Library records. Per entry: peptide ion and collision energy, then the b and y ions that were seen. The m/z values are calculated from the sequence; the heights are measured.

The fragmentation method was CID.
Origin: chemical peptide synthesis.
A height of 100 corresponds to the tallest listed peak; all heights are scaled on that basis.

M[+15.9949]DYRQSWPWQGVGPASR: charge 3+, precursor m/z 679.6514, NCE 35
-----
244.135|1.0 (y5++)
262.151|2.0 (y2)
293.669|1.0 (y6++)
333.188|3.0 (y3)
386.209|3.0 (y8++)
399.166|2.0 (b6++)
426.133|2.0 (b3)
430.241|18.0 (y4)
479.249|3.0 (y9++)
487.262|49.0 (y5)
492.206|14.0 (b7++)
527.775|100.0 (y10++)
540.732|12.0 (b8++)
582.234|3.0 (b4)
586.331|16.0 (y6)
620.815|13.0 (y11++)
633.772|26.0 (b9++)
643.352|71.0 (y7)
664.331|12.0 (y12++)
697.801|35.0 (b10++)
710.293|5.0 (b5)
726.312|24.0 (b11++)
728.360|2.0 (y13++)
771.411|40.0 (y8)
775.846|39.0 (b12++)
797.325|12.0 (b6)
804.357|27.0 (b13++)
806.411|7.0 (y14++)
852.883|2.0 (b14++)
888.402|8.0 (b15++)
931.918|10.0 (b16++)
945.456|4.0 (y16++)
957.490|8.0 (y9)
983.404|75.0 (b7)
1054.543|26.0 (y10)
1080.457|2.0 (b8)
1266.536|4.0 (b9)
-----

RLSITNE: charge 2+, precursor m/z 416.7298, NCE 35
-----
148.060|27.0 (y1)
235.658|5.0 (b4++)
262.103|47.0 (y2)
270.192|11.0 (b2)
286.182|9.0 (b5++)
343.203|40.0 (b6++)
357.224|11.0 (b3)
363.151|33.0 (y3)
470.309|89.0 (b4)
476.235|7.0 (y4)
563.267|6.0 (y5)
571.356|100.0 (b5)
676.351|1.0 (y6)
685.399|71.0 (b6)
-----

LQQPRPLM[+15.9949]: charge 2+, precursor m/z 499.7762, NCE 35
-----
166.053|6.5 (y1)
242.150|32.6 (b2)
312.185|100.0 (b5++)
370.208|32.6 (b3)
376.190|6.5 (y3)
379.205|4.3 (y6++)
417.253|4.3 (b7++)
443.234|4.3 (y7++)
467.261|10.9 (b4)
623.362|6.5 (b5)
629.344|60.9 (y5)
757.403|56.5 (y6)
833.499|8.7 (b7)
-----

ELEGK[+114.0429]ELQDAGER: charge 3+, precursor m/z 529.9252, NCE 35
-----
175.119|5.0 (y1)
216.614|2.0 (y4++)
243.134|8.0 (b2)
274.127|3.0 (y5++)
304.162|5.0 (y2)
338.156|18.0 (y6++)
361.183|53.0 (y3)
372.177|5.0 (b3)
394.698|16.0 (y7++)
400.693|5.0 (b6++)
429.198|11.0 (b4)
432.220|36.0 (y4)
457.235|9.0 (b7++)
459.220|28.0 (y8++)
521.264|4.0 (b8++)
547.247|100.0 (y5)
578.778|4.0 (b9++)
580.289|8.0 (y9++)
608.799|74.0 (y10++)
614.296|6.0 (b10++)
671.336|9.0 (b5)
673.321|50.0 (y11++)
675.306|52.0 (y6)
707.328|2.0 (b12++)
729.863|2.0 (y12++)
788.390|3.0 (y7)
800.378|2.0 (b6)
913.463|4.0 (b7)
917.432|1.0 (y8)
-----